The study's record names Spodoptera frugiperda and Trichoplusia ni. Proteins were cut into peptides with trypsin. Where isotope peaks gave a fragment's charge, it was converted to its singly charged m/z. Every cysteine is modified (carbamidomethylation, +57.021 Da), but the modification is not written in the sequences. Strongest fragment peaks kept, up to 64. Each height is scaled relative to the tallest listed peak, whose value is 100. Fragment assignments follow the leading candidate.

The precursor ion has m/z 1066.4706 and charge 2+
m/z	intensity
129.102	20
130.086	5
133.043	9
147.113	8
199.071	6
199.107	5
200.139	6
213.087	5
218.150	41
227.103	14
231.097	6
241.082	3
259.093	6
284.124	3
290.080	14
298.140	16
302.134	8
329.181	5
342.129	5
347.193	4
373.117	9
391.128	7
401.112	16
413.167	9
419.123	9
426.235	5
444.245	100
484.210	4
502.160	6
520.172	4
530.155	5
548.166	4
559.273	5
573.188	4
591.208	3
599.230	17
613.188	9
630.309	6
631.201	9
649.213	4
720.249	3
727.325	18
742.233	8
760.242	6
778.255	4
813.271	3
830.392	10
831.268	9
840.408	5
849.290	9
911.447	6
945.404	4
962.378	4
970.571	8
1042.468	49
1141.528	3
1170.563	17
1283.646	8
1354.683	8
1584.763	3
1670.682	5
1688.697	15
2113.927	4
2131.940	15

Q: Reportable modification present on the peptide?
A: No, none to report.

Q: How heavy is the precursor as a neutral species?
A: 2130.927 Da, where the mass equals 2 times (m/z − 1.00728).

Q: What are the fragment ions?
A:
147.113 → y1 +K
218.150 → y2 +A
347.193 → y3 +E
444.245 → y4 +P
559.273 → y5 +D
630.309 → y6 +A
830.392 → y8 +AE
1042.468 → y10 +PD
1170.563 → y11 +K
1283.646 → y12 +L
1354.683 → y13 +A
1584.763 → y15 +TE
259.093 → b2 +EE
419.123 → b3 +C
548.166 → b4 +E
649.213 → b5 +T
778.255 → b6 +E
849.290 → b7 +A
962.378 → b8 +L
1688.697 → b15
129.102 → y1-H2O
130.086 → y1-NH3
200.139 → y2-H2O
329.181 → y3-H2O
426.235 → y4-H2O
241.082 → b2-H2O
401.112 → b3-H2O
530.155 → b4-H2O
631.201 → b5-H2O
760.242 → b6-H2O
1670.682 → b15-H2O
231.097 → a2
391.128 → a3
520.172 → a4
2131.940 → p
199.107 → internal-PE-CO
213.087 → internal-PD
227.103 → internal-PE
284.124 → internal-PDA
290.080 → internal-EC
298.140 → internal-PEA
302.134 → internal-TEA
342.129 → internal-DPE
413.167 → internal-PDAE
484.210 → internal-PDAEA
599.230 → internal-PDAEAD
133.043 → Imm-C(cam)

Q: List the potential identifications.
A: EECETEALKPDAEADPEAK, secure, 99%